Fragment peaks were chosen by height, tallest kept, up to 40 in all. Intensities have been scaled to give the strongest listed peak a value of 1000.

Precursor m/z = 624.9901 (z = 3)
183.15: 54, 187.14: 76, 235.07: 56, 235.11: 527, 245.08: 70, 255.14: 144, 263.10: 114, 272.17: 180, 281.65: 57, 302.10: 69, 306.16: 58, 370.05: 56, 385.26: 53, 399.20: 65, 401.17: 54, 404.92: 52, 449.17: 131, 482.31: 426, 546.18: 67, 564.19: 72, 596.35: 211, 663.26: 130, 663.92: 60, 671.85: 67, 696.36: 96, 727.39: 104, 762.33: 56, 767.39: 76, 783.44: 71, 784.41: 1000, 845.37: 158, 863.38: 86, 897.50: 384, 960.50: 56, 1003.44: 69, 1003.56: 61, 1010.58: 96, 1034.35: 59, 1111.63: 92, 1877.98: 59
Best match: DFGEDVVTILGMNPLPR (confidence 99%)
PTMs: none
Molecular formula: C83H133N21O26S
Mass error: +1.8 ppm
Matched intensity: 80%
Species: Chlorobaculum tepidum
Neutral mass: 1871.948 Da
Residues whose order the peaks leave open: D1-F2, G3-E4, P16-R17
Assignments:
* 784.41 = y7
* 235.11 = a2
* 482.31 = y4
* 897.50 = y8
* 596.35 = y5
* 272.17 = y2
* 845.37 = b8-H2O
* 255.14 = y2-NH3
* 449.17 = b4
* 663.26 = b6
* 263.10 = b2
* 727.39 = y6
* 1010.58 = y9
* 1111.63 = y10
* 863.38 = b8
* 767.39 = y7-NH3
* 564.19 = b5
* 245.08 = int. ED
* 302.10 = int. GED
* 546.18 = b5-H2O
* 762.33 = b7
* 401.17 = int. GEDV
* 385.26 = y3

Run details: Taxonomy: Chlorobaculum tepidum TLS. Recorded for this sample: material: whole cell lysate; time: 40 hours post incubation. The proteins were cleaved with trypsin. The data were collected using HCD fragmentation.